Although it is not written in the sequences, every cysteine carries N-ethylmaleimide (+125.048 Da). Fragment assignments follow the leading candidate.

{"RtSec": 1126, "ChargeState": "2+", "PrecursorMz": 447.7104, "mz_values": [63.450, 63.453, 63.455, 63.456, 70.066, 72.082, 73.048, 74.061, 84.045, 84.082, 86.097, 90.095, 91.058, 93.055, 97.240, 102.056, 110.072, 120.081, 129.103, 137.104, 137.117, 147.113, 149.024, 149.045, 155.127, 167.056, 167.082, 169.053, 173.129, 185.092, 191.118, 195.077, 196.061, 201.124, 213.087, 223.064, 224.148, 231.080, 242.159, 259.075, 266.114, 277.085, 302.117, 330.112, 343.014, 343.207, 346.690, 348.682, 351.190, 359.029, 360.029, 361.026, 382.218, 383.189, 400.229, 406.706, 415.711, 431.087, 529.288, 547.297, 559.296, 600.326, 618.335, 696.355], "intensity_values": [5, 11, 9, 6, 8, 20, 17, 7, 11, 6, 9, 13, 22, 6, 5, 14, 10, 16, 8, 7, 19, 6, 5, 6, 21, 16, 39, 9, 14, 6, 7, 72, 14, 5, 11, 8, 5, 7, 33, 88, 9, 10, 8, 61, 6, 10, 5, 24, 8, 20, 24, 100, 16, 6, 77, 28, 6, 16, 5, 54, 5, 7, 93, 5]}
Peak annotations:
y1 +K[Label:13C(6)15N(2)] 155.127
y2 +S 242.159
y3 +T 343.207
y4 +G 400.229
y5 +F 547.297
y6 +A 618.335
y7(2+) +M[Oxidation] 383.189
b2 +EM[Oxidation] 277.085
y1-18 137.117
y2-18 224.148
y4-18 382.218
y5-18 529.288
y6-18 600.326
y7-64(2+) 351.190
b2-64 213.087
b2-18 259.075
b3-18 330.112
a1 102.056
precursor-64(2+) 415.711
immonium T 74.061
immonium E-18 84.045
immonium F 120.081
Peptide matches:
1. EM[Oxidation]AFGTSK[Label:13C(6)15N(2)] - very high
Elemental formula: C31[13C]6H59N7[15N]2O14S | Precursor error: +2.0 ppm | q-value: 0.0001 | Order not fixed by the main ion series: none

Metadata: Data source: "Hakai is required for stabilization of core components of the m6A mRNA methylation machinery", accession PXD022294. Sample species: Drosophila melanogaster. Conditions of this sample: strain: S2R+; material: cells; silac mix: Hakai knockdown (heavy) vs lacZ control knockdown (light), forward. The proteins underwent trypsin digestion. MS instrument: Q Exactive Plus | fragmentation: HCD.